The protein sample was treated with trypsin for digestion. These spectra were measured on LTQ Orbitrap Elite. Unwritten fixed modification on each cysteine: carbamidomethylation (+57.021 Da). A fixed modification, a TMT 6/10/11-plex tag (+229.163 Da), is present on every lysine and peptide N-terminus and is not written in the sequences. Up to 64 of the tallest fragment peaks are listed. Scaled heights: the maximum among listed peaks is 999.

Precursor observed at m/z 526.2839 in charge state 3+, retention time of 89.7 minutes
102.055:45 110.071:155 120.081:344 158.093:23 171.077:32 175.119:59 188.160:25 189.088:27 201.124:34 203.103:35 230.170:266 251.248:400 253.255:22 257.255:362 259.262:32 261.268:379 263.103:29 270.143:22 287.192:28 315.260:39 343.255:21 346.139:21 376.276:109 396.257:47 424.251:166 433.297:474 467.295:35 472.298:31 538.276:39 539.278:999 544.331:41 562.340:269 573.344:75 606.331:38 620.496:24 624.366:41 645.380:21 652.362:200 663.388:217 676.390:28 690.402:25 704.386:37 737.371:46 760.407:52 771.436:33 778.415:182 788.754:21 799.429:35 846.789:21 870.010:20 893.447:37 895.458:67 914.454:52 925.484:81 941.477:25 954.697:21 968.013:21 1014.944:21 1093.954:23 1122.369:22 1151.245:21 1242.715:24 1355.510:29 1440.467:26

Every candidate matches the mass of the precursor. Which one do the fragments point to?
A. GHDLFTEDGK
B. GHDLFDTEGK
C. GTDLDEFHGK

B, sequence GHDLFDTEGK. The b and y ion matches total 10 for A, 13 for B and 3 for C.

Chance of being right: 0.99
Ions assigned: {"y_1": 376.276, "y_2": 433.297, "y_3": 562.340, "y_4": 663.388, "y_5": 778.415, "y_6": 925.484, "b_1": 287.192, "b_2": 424.251, "b_3": 539.278, "b_3++": 270.143, "b_4": 652.362, "b_5": 799.429, "b_6": 914.454, "y_3-H2O": 544.331, "y_4-H2O": 645.380, "y_5-H2O": 760.407, "a_2": 396.257, "a_4": 624.366, "a_5": 771.436, "int FD": 263.103, "immonium E": 102.055, "immonium H": 110.071, "immonium F": 120.081, "tag ion": 230.170}